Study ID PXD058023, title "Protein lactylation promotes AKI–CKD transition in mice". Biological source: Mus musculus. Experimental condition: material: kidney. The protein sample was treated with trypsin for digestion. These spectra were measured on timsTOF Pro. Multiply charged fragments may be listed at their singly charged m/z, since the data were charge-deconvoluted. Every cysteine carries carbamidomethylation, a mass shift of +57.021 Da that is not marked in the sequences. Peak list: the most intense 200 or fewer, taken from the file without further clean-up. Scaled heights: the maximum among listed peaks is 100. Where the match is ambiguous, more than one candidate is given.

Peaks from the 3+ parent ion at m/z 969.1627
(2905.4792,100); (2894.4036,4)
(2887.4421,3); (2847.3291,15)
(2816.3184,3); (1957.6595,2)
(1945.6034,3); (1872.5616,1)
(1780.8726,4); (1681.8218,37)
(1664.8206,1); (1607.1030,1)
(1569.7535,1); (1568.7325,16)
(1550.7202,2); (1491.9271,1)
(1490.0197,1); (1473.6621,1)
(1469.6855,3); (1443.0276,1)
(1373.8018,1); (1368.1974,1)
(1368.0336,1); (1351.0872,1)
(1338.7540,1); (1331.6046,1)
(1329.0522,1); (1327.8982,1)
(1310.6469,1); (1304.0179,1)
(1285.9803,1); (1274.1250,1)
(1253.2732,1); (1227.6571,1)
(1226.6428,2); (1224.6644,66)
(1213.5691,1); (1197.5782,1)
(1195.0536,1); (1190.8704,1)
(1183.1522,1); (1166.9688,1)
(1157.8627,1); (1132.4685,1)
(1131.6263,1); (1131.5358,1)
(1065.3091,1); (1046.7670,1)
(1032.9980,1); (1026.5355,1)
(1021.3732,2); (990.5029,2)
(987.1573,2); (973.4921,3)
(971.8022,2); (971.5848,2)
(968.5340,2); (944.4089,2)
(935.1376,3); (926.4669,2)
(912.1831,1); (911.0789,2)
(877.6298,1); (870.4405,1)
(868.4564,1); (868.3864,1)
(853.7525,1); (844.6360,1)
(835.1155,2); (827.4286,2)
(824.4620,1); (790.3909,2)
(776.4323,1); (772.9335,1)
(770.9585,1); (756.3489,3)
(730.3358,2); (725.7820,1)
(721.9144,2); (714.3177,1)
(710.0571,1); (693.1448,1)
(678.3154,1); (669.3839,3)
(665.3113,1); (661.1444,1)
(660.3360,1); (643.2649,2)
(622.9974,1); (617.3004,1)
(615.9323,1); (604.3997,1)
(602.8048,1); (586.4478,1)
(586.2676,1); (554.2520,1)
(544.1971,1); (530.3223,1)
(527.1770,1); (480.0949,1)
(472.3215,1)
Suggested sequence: AHYDVQVIDEQGNVLPPGK(+72.02)EGDIAIR
ID confidence: low, 40%
Competing matches: none in contention
Labelled peaks: 472.3215 (y4), 1224.6644 (y11), 669.3839 (y12^2+), 868.4564 (y16^2+), 990.5029 (y18^2+), 586.2676 (b5), 714.3177 (b6), 926.4669 (b8), 678.3154 (b12^2+), 1469.6855 (b13), 1568.7325 (b14), 1681.8218 (b15), 1131.5358 (b20^2+), 1274.1250 (b23^2+), 1550.7202 (b14-H2O), 1664.8206 (b15-NH3), 2905.4792 (prec)